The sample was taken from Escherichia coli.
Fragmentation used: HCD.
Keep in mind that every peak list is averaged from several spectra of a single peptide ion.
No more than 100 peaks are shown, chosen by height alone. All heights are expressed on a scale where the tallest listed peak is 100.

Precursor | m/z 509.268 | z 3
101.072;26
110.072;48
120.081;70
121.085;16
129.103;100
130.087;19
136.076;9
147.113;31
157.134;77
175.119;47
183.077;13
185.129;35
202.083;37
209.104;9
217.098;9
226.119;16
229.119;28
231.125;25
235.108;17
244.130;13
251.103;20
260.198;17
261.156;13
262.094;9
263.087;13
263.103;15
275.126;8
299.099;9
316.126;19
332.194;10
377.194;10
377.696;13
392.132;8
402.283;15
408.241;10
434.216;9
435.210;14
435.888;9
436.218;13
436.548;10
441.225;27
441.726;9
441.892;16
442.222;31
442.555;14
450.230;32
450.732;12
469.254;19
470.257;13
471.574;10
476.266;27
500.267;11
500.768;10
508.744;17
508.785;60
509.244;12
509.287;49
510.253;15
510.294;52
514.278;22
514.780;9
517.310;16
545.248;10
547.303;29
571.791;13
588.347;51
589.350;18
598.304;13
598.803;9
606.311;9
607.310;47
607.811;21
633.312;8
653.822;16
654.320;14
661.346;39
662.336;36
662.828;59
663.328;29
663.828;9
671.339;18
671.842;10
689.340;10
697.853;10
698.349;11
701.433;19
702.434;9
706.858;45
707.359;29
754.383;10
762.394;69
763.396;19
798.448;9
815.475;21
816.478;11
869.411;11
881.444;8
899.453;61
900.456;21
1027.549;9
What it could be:
1) LAQADKHTNAGMLR - 99%
Modified residues: none
Matched intensity: 46%
Protein: Ras-like GTPase YcjX (ycjX, P76046)
Position in protein: 244-257
Stretches of unproven order: G11-L13
Marked peaks: 175.119 y1 +R, 476.266 y4 +GML, 547.303 y5 +A, 661.346 y6 +N, 762.394 y7 +T, 899.453 y8 +H, 450.230 y8^2, 1027.549 y9 +K, 514.278 y9^2, 571.791 y10^2 +D, 607.310 y11^2 +A, 671.339 y12^2 +Q, 706.858 y13^2 +A, 471.574 y13^3, 185.129 b2 +LA, 881.444 y8-18, 441.225 y8-18^2, 598.304 y11-18^2, 662.336 y12-18^2, 662.828 y12-17^2, 697.853 y13-18^2, 698.349 y13-17^2, 157.134 a2, 763.396 prec^2, 244.130 int(DK), 101.072 immonium Q, 110.072 immonium H, 441.726 y8-18^2 M+1, 450.732 y8^2 M+1, 514.780 y9^2 M+1, 598.803 y11-18^2 M+1, 607.811 y11^2 M+1, 663.328 y12-17^2 M+1, 663.828 y12-17^2 M+2, 671.842 y12^2 M+1, 707.359 y13^2 M+1, 900.456 y8 M+1